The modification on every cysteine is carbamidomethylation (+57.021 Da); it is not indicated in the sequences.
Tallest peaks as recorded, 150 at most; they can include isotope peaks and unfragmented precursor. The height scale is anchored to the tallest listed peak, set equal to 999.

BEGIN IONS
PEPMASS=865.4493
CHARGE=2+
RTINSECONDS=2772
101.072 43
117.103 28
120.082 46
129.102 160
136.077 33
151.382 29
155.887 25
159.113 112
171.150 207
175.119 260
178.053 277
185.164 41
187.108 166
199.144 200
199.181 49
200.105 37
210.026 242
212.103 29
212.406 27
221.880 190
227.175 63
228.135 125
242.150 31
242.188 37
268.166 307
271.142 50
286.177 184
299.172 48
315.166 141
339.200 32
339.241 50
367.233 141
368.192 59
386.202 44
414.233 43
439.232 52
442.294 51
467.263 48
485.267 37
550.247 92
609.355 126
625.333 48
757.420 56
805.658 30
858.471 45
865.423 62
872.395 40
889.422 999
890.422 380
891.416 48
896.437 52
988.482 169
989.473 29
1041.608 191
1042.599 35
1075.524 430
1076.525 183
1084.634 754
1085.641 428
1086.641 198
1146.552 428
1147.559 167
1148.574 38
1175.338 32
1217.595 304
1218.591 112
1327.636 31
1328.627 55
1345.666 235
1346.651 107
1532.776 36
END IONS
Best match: VVSVQAASVPIECSQR
Estimated confidence: 0.99
Formula: C72H124N22O25S; Backbone bonds with an ion: 10 of 15; Protein match: Nuclear factor of activated T-cells, cytoplasmic 4 (NFATC4, Q14934); Location: 565-580; Observed mass: 1728.884 Da; Order taken from the database: P10-E12, C13-Q15
Peak identities: 889.422 -> y7, 1075.524 -> y9, 1146.552 -> y10, 890.422 -> y7 iso1, 268.166 -> b3-18, 1217.595 -> y11, 175.119 -> y1, 1345.666 -> y12, 171.150 -> a2, 199.144 -> b2, 286.177 -> b3, 1076.525 -> y9 iso1, 988.482 -> y8, 1147.559 -> y10 iso1, 187.108 -> internal VS, 367.233 -> b4-18, 315.166 -> internal SVQ, 228.135 -> internal VQ, 159.113 -> internal VS-28, 1218.591 -> y11 iso1, 550.247 -> y4, 1328.627 -> y12-17, 271.142 -> internal QAA, 299.172 -> internal VQA, 386.202 -> internal SVQA, 101.072 -> immonium Q, 414.233 -> internal VSVQ, 872.395 -> y7-17, 200.105 -> internal QA, 1327.636 -> y12-18

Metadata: The sample was obtained from Homo sapiens. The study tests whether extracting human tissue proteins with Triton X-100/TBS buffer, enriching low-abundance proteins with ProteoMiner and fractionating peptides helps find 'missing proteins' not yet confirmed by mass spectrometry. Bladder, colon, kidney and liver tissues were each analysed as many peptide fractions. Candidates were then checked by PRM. Experimental condition: material: colon tissue; method: LC-MS/MS, Q Exactive HF. Cleavage enzyme: trypsin. The technique used to fragment the peptides was HCD.